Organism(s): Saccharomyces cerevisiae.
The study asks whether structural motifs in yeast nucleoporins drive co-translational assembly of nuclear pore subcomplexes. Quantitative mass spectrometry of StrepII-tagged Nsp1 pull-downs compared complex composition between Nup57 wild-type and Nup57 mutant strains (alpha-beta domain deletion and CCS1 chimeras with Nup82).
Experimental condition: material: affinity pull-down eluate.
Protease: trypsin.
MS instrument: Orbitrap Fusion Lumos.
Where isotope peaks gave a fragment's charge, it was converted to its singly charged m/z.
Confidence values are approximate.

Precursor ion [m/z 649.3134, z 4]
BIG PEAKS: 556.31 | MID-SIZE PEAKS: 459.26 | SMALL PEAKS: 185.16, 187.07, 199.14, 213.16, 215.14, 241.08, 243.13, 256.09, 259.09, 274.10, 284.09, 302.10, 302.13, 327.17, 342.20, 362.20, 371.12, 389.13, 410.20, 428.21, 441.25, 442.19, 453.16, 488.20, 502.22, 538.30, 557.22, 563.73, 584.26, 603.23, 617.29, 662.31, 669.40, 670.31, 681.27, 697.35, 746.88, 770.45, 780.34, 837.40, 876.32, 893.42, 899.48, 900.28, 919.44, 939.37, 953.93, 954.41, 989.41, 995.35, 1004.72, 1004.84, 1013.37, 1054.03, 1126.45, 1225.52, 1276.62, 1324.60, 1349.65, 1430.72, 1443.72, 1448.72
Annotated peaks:
y5	556.31
y4	459.26
y5-H2O	538.30
b4-H2O	371.12
b10	1013.37
b12	1225.52
b3	302.10
b4	389.13
int(LV)	213.16
y6	669.40
int(LV-CO)	185.16
y3	362.20
int(GE)	187.07
a3	274.10
b3-H2O	284.09
b11	1126.45
int(LE)	243.13
y19^2+	1054.03
b5	488.20
y7	770.45
b6	603.23
b9	900.28
int(VLE)	342.20
y4-H2O	441.25
b10-H2O	995.35
b13	1324.60
int(TL)	215.14
int(SVD)	302.13
int(VV)	199.14
y8	899.48
int(EE)	259.09
int(EE-H2O)	241.08
int(PPSQ)	410.20
Candidates: {"DGESVDASDLLVVLEEETLPPSQK and an aluminium ion in place of three protons (+23.958 Da), position not fixed by the fragments": "high"}
Protein match: Pyruvate carboxylase 2 (PYC2, P32327); Protein positions: 1156-1179; Measured neutral mass: 2593.224 Da